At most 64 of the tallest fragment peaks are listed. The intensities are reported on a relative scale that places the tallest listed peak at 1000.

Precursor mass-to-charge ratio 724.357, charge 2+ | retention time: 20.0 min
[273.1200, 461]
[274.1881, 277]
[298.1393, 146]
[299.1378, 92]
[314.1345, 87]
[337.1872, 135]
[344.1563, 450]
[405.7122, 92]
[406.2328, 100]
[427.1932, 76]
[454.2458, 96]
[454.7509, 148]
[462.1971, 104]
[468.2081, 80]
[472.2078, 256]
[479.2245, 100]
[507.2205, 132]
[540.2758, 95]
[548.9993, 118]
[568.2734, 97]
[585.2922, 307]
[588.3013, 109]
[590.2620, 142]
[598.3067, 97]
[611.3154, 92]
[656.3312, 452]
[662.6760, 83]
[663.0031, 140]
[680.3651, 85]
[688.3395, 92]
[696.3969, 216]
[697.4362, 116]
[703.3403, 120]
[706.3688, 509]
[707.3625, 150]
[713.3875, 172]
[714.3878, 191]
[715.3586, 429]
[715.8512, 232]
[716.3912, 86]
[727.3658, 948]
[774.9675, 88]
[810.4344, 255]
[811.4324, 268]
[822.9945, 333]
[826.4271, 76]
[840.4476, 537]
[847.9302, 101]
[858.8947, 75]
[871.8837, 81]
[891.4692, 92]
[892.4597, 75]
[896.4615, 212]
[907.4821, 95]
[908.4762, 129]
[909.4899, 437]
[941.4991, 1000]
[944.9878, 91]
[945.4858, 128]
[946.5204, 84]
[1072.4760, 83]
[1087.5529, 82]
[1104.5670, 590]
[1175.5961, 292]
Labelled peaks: 472.2078 -> y3 | 585.2922 -> y4 | 656.3312 -> y5 | 727.3658 -> y6 | 840.4476 -> y7 | 941.4991 -> y8 | 1104.5670 -> y9 | 1175.5961 -> y10 | 588.3013 -> y10²⁺ | 273.1200 -> b3 | 344.1563 -> b4 | 507.2205 -> b5 | 568.2734 -> y4-NH3 | 590.2620 -> b6-H2O | 703.3403 -> b7-H2O | 479.2245 -> a5 | 715.3586 -> precursor-H2O²⁺ | 715.8512 -> precursor-NH3²⁺
Possible peptides:
  SGQAYTIAALC[Carbamidomethyl]HR	99%
Modified residues: carbamidomethylation on C11
Molecular formula: C61H98N20O19S
Intensity explained: 51%
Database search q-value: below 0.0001
Protein's organism: Myxococcus xanthus
Measured neutral mass: 1446.699 Da
Residues whose order the peaks leave open: S1-Q3, C11-R13

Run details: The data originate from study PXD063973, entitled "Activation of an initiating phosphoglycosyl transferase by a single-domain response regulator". In terms of species, the sample is from Myxococcus xanthus DK 1622. The sample: strain: DK1622 background; material: cells. Digestion was done with trypsin. MS/MS on Orbitrap Exploris 480, fragmentation by HCD.